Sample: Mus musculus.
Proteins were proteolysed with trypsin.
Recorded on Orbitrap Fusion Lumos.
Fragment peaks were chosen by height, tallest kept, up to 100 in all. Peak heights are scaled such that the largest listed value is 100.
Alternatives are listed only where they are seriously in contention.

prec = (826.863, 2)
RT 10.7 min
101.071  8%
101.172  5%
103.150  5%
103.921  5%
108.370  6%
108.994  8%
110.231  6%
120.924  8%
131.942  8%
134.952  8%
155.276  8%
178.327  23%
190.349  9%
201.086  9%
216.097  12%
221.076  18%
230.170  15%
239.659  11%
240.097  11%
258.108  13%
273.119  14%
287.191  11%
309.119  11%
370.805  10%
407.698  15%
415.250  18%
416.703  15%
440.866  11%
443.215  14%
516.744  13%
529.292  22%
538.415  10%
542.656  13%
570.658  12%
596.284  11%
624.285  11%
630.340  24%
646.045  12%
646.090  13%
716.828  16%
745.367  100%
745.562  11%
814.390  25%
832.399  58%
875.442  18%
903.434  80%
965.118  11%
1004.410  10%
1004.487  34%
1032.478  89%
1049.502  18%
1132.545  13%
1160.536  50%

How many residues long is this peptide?
14 residues.

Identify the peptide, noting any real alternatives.
(tmt)-GQNTDSAEQSQGSD
Estimated probability: 0.99

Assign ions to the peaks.
221.08 [y2 +SD]; 287.19 [b1 +(tmt)-G]; 415.25 [b2 +Q]; 529.29 [b3 +N]; 630.34 [b4 +T]; 745.37 [b5 +D]; 832.40 [b6 +S]; 903.43 [b7 +A]; 1032.48 [b8 +E]; 1160.54 [b9 +Q]; 814.39 [b6-H2O]; 875.44 [a7]; 1004.49 [a8]; 1132.55 [a9]; 201.09 [int. AE]; 216.10 [int. NT]; 240.10 [int. EQ-H2O]; 258.11 [int. EQ]; 273.12 [int. SQG]; 101.07 [Imm-Q]; 230.17 [whole tag]

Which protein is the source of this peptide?
Xin actin-binding repeat-containing protein 1 (Xirp1, O70373), residues 471 to 484.

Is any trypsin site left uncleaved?
None present.

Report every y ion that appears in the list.
y2.

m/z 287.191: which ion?
The peak at m/z 287.191 is b1: the first residue (G), charge 1+.